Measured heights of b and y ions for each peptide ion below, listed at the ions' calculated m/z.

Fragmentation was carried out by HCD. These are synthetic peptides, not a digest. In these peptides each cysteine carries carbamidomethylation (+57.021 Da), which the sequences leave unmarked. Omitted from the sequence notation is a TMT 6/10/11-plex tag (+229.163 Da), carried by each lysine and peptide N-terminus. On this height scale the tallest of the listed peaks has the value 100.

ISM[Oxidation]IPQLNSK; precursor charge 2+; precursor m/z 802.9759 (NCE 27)
- 343.254; I=28 "b1"
- 376.276; I=9 "y1"
- 430.286; I=11 "b2"
- 458.277; I=5 "y6^2+"
- 463.308; I=10 "y2"
- 514.819; I=1 "y7^2+"
- 577.322; I=24 "b3"
- 690.406; I=40 "b4"
- 787.459; I=1 "b5"
- 818.493; I=4 "y5"
- 915.546; I=100 "y6"
- 1028.630; I=12 "y7"
- 1142.644; I=3 "b8"
- 1175.666; I=2 "y8"
- 1229.676; I=1 "b9"
- 1262.698; I=15 "y9"

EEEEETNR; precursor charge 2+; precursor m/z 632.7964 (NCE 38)
- 175.119; I=97 "y1"
- 359.213; I=37 "b1"
- 390.210; I=67 "y3"
- 488.255; I=34 "b2"
- 519.252; I=45 "y4"
- 617.298; I=51 "b3"
- 648.295; I=42 "y5"
- 746.341; I=100 "b4"
- 777.337; I=30 "y6"
- 875.383; I=100 "b5"
- 906.380; I=53 "y7"
- 1090.474; I=36 "b7"

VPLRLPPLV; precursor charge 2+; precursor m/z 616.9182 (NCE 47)
- 231.170; I=17 "y2"
- 328.223; I=29 "y3"
- 329.239; I=100 "b1"
- 348.242; I=34 "b4^2+"
- 404.784; I=2 "b5^2+"
- 425.276; I=63 "y4"
- 453.310; I=3 "b6^2+"
- 501.837; I=2 "b7^2+"
- 538.360; I=7 "y5"
- 539.375; I=12 "b3"
- 694.461; I=1 "y6"
- 695.477; I=3 "b4"
- 904.598; I=15 "y8"
- 905.613; I=7 "b6"

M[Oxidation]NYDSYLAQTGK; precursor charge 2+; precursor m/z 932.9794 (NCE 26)
- 376.276; I=49 "y1"
- 377.206; I=28 "b1"
- 433.297; I=44 "y2"
- 491.249; I=14 "b2"
- 534.345; I=52 "y3"
- 654.312; I=15 "b3"
- 662.403; I=44 "y4"
- 733.441; I=51 "y5"
- 769.339; I=84 "b4"
- 846.525; I=28 "y6"
- 1009.588; I=18 "y7"
- 1019.434; I=17 "b6"
- 1096.620; I=100 "y8"
- 1132.518; I=20 "b7"
- 1203.555; I=27 "b8"
- 1211.647; I=28 "y9"
- 1331.614; I=19 "b9"
- 1432.662; I=14 "b10"
- 1488.753; I=25 "y11"

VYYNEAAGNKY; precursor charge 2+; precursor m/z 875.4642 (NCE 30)
- 329.239; I=100 "b1"
- 492.302; I=57 "b2"
- 539.339; I=20 "y2"
- 653.382; I=13 "y3"
- 655.365; I=27 "b3"
- 710.403; I=40 "y4"
- 769.408; I=17 "b4"
- 781.441; I=37 "y5"
- 784.927; I=40 "b10^2+"
- 852.478; I=33 "y6"
- 898.451; I=33 "b5"
- 969.488; I=20 "b6"
- 981.520; I=17 "y7"
- 1040.525; I=17 "b7"
- 1095.563; I=20 "y8"
- 1097.547; I=10 "b8"
- 1211.589; I=3 "b9"
- 1258.627; I=13 "y9"
- 1421.690; I=20 "y10"

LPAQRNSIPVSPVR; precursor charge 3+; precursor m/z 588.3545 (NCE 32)
- 175.119; I=74 "y1"
- 327.700; I=13 "y6^2+"
- 343.254; I=53 "b1"
- 371.240; I=3 "y3"
- 398.256; I=21 "b5^2+"
- 455.277; I=11 "b6^2+"
- 458.272; I=8 "y4"
- 498.793; I=16 "b7^2+"
- 511.344; I=8 "b3"
- 555.335; I=45 "b8^2+"
- 603.861; I=3 "b9^2+"
- 639.403; I=13 "b4"
- 653.396; I=24 "b10^2+"
- 654.393; I=76 "y6"
- 696.912; I=45 "b11^2+"
- 710.905; I=100 "y13^2+"
- 745.438; I=11 "b12^2+"
- 794.972; I=37 "b13^2+"
- 854.509; I=8 "y8"
- 968.552; I=11 "y9"

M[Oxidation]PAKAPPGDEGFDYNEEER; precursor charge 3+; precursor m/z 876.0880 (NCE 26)
- 175.119; I=38 "y1"
- 304.162; I=42 "y2"
- 377.206; I=37 "b1"
- 433.204; I=17 "y3"
- 451.780; I=17 "b4^2+"
- 487.299; I=51 "b5^2+"
- 535.825; I=8 "b6^2+"
- 545.295; I=2 "b3"
- 562.247; I=6 "y4"
- 612.862; I=6 "b8^2+"
- 670.376; I=25 "b9^2+"
- 676.290; I=8 "y5"
- 734.897; I=8 "b10^2+"
- 763.408; I=4 "b11^2+"
- 778.810; I=10 "y13^2+"
- 827.337; I=67 "y14^2+"
- 836.942; I=4 "b12^2+"
- 839.353; I=100 "y6"
- 894.456; I=21 "b13^2+"
- 902.553; I=7 "b4"
- 954.380; I=14 "y7"
- 973.591; I=11 "b5"
- 975.987; I=4 "b14^2+"
- 1033.009; I=3 "b15^2+"
- 1041.484; I=9 "y16^2+"
- 1077.003; I=4 "y17^2+"
- 1097.530; I=3 "b16^2+"
- 1101.448; I=5 "y8"
- 1125.529; I=92 "y18^2+"
- 1158.470; I=35 "y9"
- 1162.051; I=3 "b17^2+"
- 1226.573; I=5 "b18^2+"
- 1287.512; I=64 "y10"
- 1402.539; I=9 "y11"
- 1459.561; I=19 "y12"
- 1556.614; I=42 "y13"
- 1653.666; I=78 "y14"
- 1724.703; I=15 "y15"

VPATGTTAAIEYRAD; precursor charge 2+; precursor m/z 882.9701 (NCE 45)
- 134.045; I=2 "y1"
- 205.082; I=4 "y2"
- 329.239; I=100 "b1"
- 361.183; I=12 "y3"
- 426.291; I=6 "b2"
- 497.328; I=12 "b3"
- 524.246; I=58 "y4"
- 584.286; I=2 "y11^2+"
- 655.398; I=7 "b5"
- 756.445; I=5 "b6"
- 837.410; I=7 "y7"
- 857.493; I=4 "b7"
- 908.447; I=7 "y8"
- 928.530; I=5 "b8"
- 999.567; I=5 "b9"
- 1009.495; I=4 "y9"
- 1110.543; I=2 "y10"
- 1167.564; I=3 "y11"
- 1268.612; I=3 "y12"
- 1339.649; I=1 "y13"
- 1436.702; I=7 "y14"